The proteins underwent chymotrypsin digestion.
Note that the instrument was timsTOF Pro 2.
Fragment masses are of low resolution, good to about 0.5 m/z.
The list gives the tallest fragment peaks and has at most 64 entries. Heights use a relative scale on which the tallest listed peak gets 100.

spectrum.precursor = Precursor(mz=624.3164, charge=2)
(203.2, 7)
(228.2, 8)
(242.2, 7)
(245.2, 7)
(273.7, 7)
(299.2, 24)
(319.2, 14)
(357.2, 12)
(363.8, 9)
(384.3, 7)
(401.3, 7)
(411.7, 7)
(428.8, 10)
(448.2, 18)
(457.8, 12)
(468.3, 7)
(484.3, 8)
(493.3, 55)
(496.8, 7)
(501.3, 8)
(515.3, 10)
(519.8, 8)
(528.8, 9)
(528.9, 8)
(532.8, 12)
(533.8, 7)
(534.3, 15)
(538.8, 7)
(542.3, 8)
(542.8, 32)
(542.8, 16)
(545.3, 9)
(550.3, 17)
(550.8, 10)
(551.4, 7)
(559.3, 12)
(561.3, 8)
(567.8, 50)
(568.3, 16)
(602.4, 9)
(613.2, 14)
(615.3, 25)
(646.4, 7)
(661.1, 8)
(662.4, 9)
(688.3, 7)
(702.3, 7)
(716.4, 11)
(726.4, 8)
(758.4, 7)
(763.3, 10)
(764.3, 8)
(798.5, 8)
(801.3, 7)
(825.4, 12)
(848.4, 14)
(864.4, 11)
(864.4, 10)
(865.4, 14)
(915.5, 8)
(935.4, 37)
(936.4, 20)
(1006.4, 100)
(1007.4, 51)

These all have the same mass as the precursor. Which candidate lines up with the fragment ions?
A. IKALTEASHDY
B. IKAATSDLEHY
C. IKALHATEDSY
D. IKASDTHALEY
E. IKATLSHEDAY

Answer B: IKAATSDLEHY. Matched b and y ions by option: 8 for A, 12 for B, 9 for C, 8 for D and 7 for E.

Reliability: 0.99
Matched peaks: b2 at 242.2, y2 at 319.2, b4 at 384.3, y3 at 448.2, y4 at 561.3, y10++ at 567.8, parent-H2O++ at 615.3, y6 at 763.3, y7 at 864.4, y8 at 935.4, y8 M+1 at 936.4, y9 at 1006.4, y9 M+1 at 1007.4